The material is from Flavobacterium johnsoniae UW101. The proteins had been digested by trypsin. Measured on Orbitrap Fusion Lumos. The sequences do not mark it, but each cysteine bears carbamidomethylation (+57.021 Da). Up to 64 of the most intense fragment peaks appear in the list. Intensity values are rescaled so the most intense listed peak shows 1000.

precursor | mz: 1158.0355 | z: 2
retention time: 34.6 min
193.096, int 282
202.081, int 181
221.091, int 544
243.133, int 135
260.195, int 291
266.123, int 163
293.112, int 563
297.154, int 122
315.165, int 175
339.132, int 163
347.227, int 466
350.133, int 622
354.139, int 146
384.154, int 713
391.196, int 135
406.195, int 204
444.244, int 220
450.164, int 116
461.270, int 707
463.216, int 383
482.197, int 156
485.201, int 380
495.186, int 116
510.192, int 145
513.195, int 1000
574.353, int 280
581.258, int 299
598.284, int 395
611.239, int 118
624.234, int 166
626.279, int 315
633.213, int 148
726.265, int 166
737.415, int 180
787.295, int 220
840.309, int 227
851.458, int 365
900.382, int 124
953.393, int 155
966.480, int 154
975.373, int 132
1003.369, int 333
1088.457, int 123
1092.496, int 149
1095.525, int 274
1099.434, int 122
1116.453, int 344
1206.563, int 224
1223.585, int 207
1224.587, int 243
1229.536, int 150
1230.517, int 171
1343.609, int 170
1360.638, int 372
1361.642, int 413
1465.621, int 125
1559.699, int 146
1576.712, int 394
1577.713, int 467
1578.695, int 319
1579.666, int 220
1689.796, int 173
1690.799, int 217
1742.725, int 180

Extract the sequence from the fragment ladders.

The precursor's neutral mass is 2314.056 Da, given m/z 1158.0355 and charge 2+.

Take water plus a proton (19.018) as the start and read the y series from the C-terminus:
y2 260.195: +241.177 = tentatively K + L/I, order unknown
y3 347.227: +87.032 = S
y4 461.270: +114.043 = N
y5 574.353: +113.083 = L/I
y6 737.415: +163.062 = Y
y7 851.458: +114.043 = N
y8 966.480: +115.022 = D
y9 1095.525: +129.045 = E
y10 1223.585: +128.060 = Q
y11 1360.638: +137.053 = H
y13 1576.712: +216.074 = tentatively D + T, or E + S, order unknown
y14 1689.796: +113.084 = L/I
Between the last y ion and the whole peptide (MH+): 625.27 = a stretch that the mass alone does not identify

b series, read from the N-terminus, starting from a proton (1.007):
b2 221.091: +220.084 = tentatively G + Y, order unknown
b3 384.154: +163.063 = Y
b4 513.195: +129.041 = E
b5 626.279: +113.084 = L/I
b? 1092.496: +466.217 = a stretch that the mass alone does not identify

The steps fix [gap 220.084]YELL[gap 216.074]HQEDNYLNS[gap 241.177], where a mass stands for residues that they leave open. L stands for leucine or isoleucine, which have the same mass.

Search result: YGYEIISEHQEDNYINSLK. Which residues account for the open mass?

The gap of 220.084 is YG, calculated 220.085.
The gap of 216.074 is SE, calculated 216.075.
The gap of 241.177 is LK, calculated 241.179.
Whole peptide: calculated 2314.075 Da, measured 2314.056.

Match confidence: 0.99
Interpreted peaks:
260.195	y2+ +LK
347.227	y3+ +S
461.270	y4+ +N
574.353	y5+ +I
737.415	y6+ +Y
851.458	y7+ +N
966.480	y8+ +D
1095.525	y9+ +E
1223.585	y10+ +Q
1360.638	y11+ +H
1576.712	y13+ +SE
1689.796	y14+ +I
221.091	b2+ +YG
384.154	b3+ +Y
513.195	b4+ +E
626.279	b5+ +I
1092.496	b9+
444.244	y4-NH3+
1206.563	y10-NH3+
1343.609	y11-NH3+
1559.699	y13-NH3+
495.186	b4-H2O+
193.096	a2+
485.201	a4+
598.284	a5+
202.081	NS internal
243.133	EI internal
266.123	HQ internal
293.112	YE internal
297.154	INS-H2O internal
315.165	INS internal
350.133	GYE internal
354.139	SEH internal
391.196	NYI internal
406.195	YEI internal
463.216	GYEI internal
482.197	SEHQ internal
510.192	HQED internal
1224.587	y10+ isotope
1361.642	y11+ isotope
1577.713	y13+ isotope
1690.799	y14+ isotope